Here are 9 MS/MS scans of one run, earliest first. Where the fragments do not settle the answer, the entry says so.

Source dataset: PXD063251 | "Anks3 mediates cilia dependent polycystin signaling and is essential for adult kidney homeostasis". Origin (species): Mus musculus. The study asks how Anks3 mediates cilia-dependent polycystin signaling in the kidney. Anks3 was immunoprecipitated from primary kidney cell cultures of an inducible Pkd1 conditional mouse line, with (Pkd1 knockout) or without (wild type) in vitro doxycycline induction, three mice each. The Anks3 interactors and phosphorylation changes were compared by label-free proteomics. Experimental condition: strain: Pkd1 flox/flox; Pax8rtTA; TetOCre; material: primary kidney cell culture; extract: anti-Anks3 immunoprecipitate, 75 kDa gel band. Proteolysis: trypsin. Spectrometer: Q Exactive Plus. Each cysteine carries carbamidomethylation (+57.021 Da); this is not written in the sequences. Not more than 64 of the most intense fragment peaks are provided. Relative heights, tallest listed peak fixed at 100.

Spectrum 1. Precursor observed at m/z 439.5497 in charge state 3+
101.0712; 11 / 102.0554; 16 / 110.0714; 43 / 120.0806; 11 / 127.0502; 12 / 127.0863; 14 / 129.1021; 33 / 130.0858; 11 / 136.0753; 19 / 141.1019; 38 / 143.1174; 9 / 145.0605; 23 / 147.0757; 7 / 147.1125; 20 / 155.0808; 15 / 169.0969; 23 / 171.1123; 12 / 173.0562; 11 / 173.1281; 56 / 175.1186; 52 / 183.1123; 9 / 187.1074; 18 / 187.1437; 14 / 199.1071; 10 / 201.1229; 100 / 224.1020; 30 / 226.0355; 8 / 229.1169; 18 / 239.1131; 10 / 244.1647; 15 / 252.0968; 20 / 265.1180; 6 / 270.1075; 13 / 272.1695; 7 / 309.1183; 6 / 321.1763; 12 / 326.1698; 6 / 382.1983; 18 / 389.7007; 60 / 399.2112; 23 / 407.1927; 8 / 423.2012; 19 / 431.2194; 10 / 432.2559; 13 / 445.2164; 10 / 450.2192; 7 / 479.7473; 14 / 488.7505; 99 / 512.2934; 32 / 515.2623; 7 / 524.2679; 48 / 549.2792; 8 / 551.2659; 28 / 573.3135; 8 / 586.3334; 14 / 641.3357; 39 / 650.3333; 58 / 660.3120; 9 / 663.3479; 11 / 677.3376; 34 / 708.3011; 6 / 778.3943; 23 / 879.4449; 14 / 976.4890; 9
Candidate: DGPAPTHELSHR
Est. probability: 0.99
Backbone bonds with an ion: 9 of 11; Residues whose order the peaks leave open: D1-G2, S10-H11
Fragment ions:
- imm(E), 102.0554
- imm(H), 110.0714
- int. GP-CO, 127.0863
- int. PA-CO, 141.1019
- a_2+, 145.0605
- int. GP, 155.0808
- int. PA, 169.0969
- int. PT-CO, 171.1123
- b_2+, 173.0562
- int. LS-CO, 173.1281
- y_1+, 175.1186
- int. LS-H2O, 183.1123
- int. PT, 199.1071
- int. LS, 201.1229
- int. TH, 239.1131
- b_3-H2O+, 252.0968
- b_3+, 270.1075
- y_5++, 321.1763
- y_10+++, 382.1983
- y_6++, 389.7007
- y_3+, 399.2112
- y_7-H2O++, 431.2194
- y_8-H2O++, 479.7473
- y_8++, 488.7505
- y_4+, 512.2934
- y_9-H2O++, 515.2623
- y_9++, 524.2679
- y_5+, 641.3357
- y_6+, 778.3943
- y_7+, 879.4449
- y_8+, 976.4890

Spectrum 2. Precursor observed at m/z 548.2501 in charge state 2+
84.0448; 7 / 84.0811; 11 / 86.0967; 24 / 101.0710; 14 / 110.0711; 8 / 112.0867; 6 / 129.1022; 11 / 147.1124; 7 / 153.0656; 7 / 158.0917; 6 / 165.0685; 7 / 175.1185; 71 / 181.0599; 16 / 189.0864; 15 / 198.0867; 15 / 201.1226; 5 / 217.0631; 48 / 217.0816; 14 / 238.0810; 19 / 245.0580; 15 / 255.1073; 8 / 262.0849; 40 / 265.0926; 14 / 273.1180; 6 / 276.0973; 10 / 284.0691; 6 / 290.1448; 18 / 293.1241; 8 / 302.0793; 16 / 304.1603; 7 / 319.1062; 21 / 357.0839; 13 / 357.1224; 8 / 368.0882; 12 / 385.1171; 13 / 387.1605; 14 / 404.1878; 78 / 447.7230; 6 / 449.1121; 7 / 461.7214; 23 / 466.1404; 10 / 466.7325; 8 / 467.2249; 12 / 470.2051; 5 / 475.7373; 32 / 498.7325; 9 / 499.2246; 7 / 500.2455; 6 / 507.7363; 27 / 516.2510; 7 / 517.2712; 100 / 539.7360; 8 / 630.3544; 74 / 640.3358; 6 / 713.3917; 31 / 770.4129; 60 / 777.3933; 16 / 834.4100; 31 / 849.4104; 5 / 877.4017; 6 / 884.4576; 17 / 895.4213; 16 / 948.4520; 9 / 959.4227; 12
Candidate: M[Oxidation]NGM[Oxidation]LLNDR
Est. probability: 0.99
Backbone bonds with an ion: 8 of 8; Residues whose order the peaks leave open: none
Fragment ions:
- imm(L/I), 86.0967
- imm(R-NH3), 112.0867
- y_1-NH3+, 158.0917
- y_1+, 175.1185
- b_2-CH4SO+, 198.0867
- b_2-NH3+, 245.0580
- b_3-CH4SO+, 255.1073
- b_2+, 262.0849
- y_2-NH3+, 273.1180
- y_2+, 290.1448
- b_3-NH3+, 302.0793
- b_3+, 319.1062
- y_3-NH3+, 387.1605
- y_3+, 404.1878
- b_4-NH3+, 449.1121
- b_4+, 466.1404
- y_4-NH3+, 500.2455
- prec-CH4SO++, 516.2510
- y_4+, 517.2712
- prec-NH3++, 539.7360
- y_5+, 630.3544
- y_6-CH4SO+, 713.3917
- y_7-CH4SO+, 770.4129
- y_6+, 777.3933
- y_7+, 834.4100
- y_8-CH4SO+, 884.4576
- y_8+, 948.4520

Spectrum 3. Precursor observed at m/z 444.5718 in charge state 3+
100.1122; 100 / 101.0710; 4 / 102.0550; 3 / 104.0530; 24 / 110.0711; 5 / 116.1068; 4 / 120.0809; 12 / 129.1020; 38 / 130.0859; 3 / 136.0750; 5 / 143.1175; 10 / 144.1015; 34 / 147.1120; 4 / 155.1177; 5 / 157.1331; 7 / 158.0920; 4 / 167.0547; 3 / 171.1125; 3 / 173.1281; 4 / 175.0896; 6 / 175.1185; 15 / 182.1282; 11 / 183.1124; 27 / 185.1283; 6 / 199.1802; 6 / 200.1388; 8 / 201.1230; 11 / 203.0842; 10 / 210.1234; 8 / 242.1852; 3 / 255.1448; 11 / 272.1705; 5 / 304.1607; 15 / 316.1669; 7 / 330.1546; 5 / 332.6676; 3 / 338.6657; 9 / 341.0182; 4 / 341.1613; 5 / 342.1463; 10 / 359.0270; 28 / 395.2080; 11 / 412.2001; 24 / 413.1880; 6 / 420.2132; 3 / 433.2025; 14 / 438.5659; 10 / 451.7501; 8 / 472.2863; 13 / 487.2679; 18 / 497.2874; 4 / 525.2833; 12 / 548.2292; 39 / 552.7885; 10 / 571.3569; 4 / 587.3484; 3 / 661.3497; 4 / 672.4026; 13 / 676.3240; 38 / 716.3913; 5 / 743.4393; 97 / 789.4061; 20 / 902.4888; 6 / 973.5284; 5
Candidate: QVMALLKDEER
Est. probability: 0.99
Backbone bonds with an ion: 9 of 10; Residues whose order the peaks leave open: Q1-V2
Fragment ions:
- a_1+, 101.0710
- imm(E), 102.0550
- imm(M), 104.0530
- y_1-NH3+, 158.0920
- y_1+, 175.1185
- a_2+, 200.1388
- b_2-H2O+, 210.1234
- y_2+, 304.1607
- int. MAL, 316.1669
- y_5-NH3++, 330.1546
- y_5++, 338.6657
- b_3-H2O+, 341.1613
- b_3-NH3+, 342.1463
- y_6++, 395.2080
- b_4-H2O+, 412.2001
- b_4-NH3+, 413.1880
- y_3+, 433.2025
- prec-H2O+++, 438.5659
- y_7++, 451.7501
- y_8++, 487.2679
- b_5-H2O+, 525.2833
- y_4+, 548.2292
- y_9++, 552.7885
- y_5+, 676.3240
- y_6+, 789.4061
- y_7+, 902.4888
- y_8+, 973.5284

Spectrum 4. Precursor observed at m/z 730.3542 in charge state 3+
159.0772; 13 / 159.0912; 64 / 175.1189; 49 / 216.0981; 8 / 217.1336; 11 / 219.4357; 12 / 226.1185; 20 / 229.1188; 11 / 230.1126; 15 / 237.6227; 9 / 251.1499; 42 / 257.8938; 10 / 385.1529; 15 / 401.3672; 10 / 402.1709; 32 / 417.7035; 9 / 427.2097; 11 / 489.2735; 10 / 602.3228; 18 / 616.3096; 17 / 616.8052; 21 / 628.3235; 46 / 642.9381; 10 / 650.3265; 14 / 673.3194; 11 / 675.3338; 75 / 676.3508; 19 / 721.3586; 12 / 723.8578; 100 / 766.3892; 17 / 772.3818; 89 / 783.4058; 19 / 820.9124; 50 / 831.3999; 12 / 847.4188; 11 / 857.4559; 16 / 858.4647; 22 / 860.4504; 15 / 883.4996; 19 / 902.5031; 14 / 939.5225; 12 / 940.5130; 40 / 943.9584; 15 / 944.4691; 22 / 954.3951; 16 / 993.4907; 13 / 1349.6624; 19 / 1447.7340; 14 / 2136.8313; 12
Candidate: QSWFPPPPPGHNASPSTAASR
Est. probability: 0.90
Backbone bonds with an ion: 8 of 20; Residues whose order the peaks leave open: Q1-S2, P8-N12, A13-S20
Fragment ions:
- int. AS, 159.0772
- imm(W), 159.0912
- y_1+, 175.1189
- b_2+, 216.0981
- int. AAS, 230.1126
- b_3-NH3+, 385.1529
- b_3+, 402.1709
- y_14++, 675.3338
- y_15++, 723.8578
- y_16++, 772.3818
- y_17++, 820.9124
- y_9+, 847.4188
- y_14+, 1349.6624

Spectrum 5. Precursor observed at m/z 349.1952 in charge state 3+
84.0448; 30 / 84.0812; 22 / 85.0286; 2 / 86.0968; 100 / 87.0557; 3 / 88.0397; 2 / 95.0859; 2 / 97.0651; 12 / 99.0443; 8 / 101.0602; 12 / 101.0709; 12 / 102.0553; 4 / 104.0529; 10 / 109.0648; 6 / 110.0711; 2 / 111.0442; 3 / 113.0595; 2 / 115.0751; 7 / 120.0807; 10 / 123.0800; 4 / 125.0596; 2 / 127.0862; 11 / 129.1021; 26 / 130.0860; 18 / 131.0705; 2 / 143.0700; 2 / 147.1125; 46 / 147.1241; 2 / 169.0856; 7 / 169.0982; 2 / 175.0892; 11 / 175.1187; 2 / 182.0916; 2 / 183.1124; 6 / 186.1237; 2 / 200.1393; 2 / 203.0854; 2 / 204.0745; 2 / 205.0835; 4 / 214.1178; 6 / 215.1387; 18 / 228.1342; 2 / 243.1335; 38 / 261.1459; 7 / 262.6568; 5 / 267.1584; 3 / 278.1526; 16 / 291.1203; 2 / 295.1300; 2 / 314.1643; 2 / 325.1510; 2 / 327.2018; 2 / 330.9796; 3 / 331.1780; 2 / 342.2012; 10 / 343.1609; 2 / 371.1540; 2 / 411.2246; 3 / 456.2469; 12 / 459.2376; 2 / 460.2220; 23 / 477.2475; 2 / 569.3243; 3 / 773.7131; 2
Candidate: LEVNLQAMK
Est. probability: 0.99
Backbone bonds with an ion: 6 of 8; Residues whose order the peaks leave open: L1-E2, Q6-A7
Fragment ions:
- imm(E-H2O), 84.0448
- imm(K-NH3), 84.0812
- imm(L/I), 86.0968
- imm(N), 87.0557
- imm(Q), 101.0709
- imm(E), 102.0553
- imm(M), 104.0529
- y_1-H2O+, 129.1021
- y_1-NH3+, 130.0860
- y_1+, 147.1125
- int. AM-CO, 175.0892
- int. VN-CO, 186.1237
- int. NL-CO, 200.1393
- int. AM, 203.0854
- int. VN, 214.1178
- a_2+, 215.1387
- int. NL, 228.1342
- b_2+, 243.1335
- y_2+, 278.1526
- int. EVN-H2O, 325.1510
- int. VNL, 327.2018
- y_3-H2O+, 331.1780
- b_3+, 342.2012
- int. EVN, 343.1609
- b_4+, 456.2469
- y_4-H2O+, 459.2376
- y_4-NH3+, 460.2220
- y_4+, 477.2475
- b_5+, 569.3243

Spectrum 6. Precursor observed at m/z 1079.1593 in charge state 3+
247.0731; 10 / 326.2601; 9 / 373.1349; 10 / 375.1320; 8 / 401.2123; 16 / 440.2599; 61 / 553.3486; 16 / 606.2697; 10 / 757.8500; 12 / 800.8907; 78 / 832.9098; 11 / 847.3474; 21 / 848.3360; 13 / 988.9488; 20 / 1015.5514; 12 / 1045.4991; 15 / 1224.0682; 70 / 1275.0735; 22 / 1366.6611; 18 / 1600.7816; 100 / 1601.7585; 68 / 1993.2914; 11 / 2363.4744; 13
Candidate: LAMDQETPMEISSSDPHGDQQENAALPAPR
Est. probability: 0.60
Fragment ions:
- int. MD, 247.0731
- int. DQE, 373.1349
- int. MDQ, 375.1320
- y_4+, 440.2599
- y_5+, 553.3486
- y_15++, 800.8907
- y_19++, 988.9488
- y_20++, 1045.4991
- y_23++, 1224.0682
- y_13+, 1366.6611
- y_15+, 1600.7816

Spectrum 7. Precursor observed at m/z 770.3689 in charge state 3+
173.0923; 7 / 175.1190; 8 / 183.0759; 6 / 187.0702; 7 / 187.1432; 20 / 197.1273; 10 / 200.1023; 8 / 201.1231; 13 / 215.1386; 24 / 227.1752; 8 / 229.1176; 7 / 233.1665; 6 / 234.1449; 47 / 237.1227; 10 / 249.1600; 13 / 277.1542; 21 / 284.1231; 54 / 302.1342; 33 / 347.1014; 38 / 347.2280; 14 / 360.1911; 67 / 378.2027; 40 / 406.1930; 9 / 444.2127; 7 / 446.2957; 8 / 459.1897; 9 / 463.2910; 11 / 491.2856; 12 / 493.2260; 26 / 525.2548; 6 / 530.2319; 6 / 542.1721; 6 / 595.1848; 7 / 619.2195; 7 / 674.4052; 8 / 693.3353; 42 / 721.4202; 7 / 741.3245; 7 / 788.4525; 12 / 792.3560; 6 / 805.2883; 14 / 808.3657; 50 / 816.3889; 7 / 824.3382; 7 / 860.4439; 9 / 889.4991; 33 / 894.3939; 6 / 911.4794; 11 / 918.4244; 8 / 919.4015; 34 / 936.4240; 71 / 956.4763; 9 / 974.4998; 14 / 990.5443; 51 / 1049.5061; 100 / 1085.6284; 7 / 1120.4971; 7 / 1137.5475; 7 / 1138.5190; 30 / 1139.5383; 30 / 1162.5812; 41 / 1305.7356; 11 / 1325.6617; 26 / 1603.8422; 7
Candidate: ADCPTMEAQTTLTTNDIVISK
Est. probability: 0.99
Backbone bonds with an ion: 11 of 20; Residues whose order the peaks leave open: A1-D2, P4-E7, A8-Q9, T10-L12, D16-I17, S20-K21
Fragment ions:
- b_2+, 187.0702
- y_4-NH3++, 215.1386
- y_2+, 234.1449
- b_3+, 347.1014
- y_3+, 347.2280
- y_4+, 446.2957
- int. PTME, 459.1897
- y_6+, 674.4052
- y_7+, 788.4525
- b_7+, 805.2883
- y_8+, 889.4991
- y_9+, 990.5443
- y_10-H2O+, 1085.6284
- y_12+, 1305.7356
Likely co-fragmented peptide: LTYLLQDSLSGDSK/2 at m/z 770.40, with b_3+ 378.2027, y_4+ 406.1930, b_4+ 491.2856, y_5+ 493.2260, y_7+ 693.3353, y_8+ 808.3657, y_9+ 936.4240, y_10+ 1049.5061, y_12+ 1325.6617

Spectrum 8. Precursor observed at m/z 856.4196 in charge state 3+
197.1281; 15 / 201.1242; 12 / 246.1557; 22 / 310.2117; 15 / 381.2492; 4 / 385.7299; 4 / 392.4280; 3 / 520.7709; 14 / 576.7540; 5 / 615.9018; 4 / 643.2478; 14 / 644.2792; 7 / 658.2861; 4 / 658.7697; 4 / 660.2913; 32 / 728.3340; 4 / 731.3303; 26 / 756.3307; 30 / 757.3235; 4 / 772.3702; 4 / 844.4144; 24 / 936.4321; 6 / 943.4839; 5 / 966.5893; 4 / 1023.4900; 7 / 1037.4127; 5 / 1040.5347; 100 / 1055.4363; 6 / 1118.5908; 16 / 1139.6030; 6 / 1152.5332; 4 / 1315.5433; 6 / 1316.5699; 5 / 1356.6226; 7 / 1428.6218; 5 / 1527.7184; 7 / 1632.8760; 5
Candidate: FNDEHIPDSPYLVPVIAPSDDAR
Est. probability: 0.99
Backbone bonds with an ion: 12 of 22; Residues whose order the peaks leave open: F1-H5, P7-S9, P18-D21, A22-R23
Fragment ions:
- int. VP, 197.1281
- y_2+, 246.1557
- int. LVP, 310.2117
- int. PVIA, 381.2492
- y_10++, 520.7709
- b_10++, 576.7540
- b_5+, 643.2478
- b_11++, 658.2861
- y_6+, 660.2913
- a_6+, 728.3340
- y_7+, 731.3303
- b_6+, 756.3307
- y_8+, 844.4144
- y_9+, 943.4839
- y_10+, 1040.5347
- b_9+, 1055.4363
- y_11+, 1139.6030
- b_21-H2O++, 1152.5332
- b_11+, 1315.5433
- b_12+, 1428.6218
- b_13+, 1527.7184

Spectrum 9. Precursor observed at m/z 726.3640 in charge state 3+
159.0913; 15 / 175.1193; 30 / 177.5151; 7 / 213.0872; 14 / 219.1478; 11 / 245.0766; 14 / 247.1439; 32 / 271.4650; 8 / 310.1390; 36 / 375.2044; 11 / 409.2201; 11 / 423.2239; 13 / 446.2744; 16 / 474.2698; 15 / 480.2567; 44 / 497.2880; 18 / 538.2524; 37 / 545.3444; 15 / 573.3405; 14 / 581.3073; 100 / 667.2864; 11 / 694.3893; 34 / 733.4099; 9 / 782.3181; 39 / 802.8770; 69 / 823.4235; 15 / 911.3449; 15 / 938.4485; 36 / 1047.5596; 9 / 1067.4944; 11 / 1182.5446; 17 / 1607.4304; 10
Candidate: VFVGGLPPDIDEDEITASFR
Est. probability: 0.99
Backbone bonds with an ion: 10 of 19; Residues whose order the peaks leave open: V1-F2, V3-L6, P7-D11, S18-F19
Fragment ions:
- y_1+, 175.1193
- int. PD, 213.0872
- a_2+, 219.1478
- int. DE, 245.0766
- b_2+, 247.1439
- int. PPD, 310.1390
- y_3+, 409.2201
- int. LPPD, 423.2239
- y_4+, 480.2567
- int. PPDID, 538.2524
- a_6+, 545.3444
- b_6+, 573.3405
- y_5+, 581.3073
- y_6+, 694.3893
- y_14++, 802.8770
- y_7+, 823.4235
- y_8+, 938.4485
- y_9+, 1067.4944